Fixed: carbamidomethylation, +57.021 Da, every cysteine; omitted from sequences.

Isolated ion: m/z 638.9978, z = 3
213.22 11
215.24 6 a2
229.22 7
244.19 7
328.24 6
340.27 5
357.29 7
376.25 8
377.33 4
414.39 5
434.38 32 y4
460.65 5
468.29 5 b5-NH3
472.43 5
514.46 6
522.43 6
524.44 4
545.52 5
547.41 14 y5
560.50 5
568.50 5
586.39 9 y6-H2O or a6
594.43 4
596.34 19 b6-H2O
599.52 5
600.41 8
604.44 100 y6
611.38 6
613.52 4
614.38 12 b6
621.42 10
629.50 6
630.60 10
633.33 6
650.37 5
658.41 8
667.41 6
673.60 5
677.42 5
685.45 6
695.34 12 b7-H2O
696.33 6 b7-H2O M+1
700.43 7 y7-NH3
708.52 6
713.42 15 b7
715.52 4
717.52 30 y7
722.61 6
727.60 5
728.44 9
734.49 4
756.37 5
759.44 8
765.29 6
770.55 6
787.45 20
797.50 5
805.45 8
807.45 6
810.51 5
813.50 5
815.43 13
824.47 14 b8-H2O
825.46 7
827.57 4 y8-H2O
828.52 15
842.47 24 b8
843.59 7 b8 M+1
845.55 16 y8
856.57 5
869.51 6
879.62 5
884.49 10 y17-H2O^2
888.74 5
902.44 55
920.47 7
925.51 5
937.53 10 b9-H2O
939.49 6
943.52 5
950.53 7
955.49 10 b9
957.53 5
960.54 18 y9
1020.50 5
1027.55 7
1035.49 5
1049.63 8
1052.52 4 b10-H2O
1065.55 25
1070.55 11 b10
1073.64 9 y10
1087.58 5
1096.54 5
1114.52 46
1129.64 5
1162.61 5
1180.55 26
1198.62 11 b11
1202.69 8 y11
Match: ELGANEVELDQLGIGTTR
ID confidence: 99%
Modified residues: none
Monoisotopic mass: 1913.9694 Da
Mass error: +1.1 ppm
Bond coverage: 9 of 17

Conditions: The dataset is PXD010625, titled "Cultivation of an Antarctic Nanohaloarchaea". Recorded for this sample: run type: fraction series; organism: Candidatus Nanohaloarchaeum antarcticus with Halorubrum lacusprofundi (enrichment co-culture); material: cells (whole cell protein extract); extract: SDS-PAGE gel slice, in-gel trypsin digest; fraction: gel slice below 52 kDa. The protein sample was treated with trypsin for digestion. MS instrument: Orbitrap Fusion Lumos. Fragment m/z values are accurate only to about 0.5.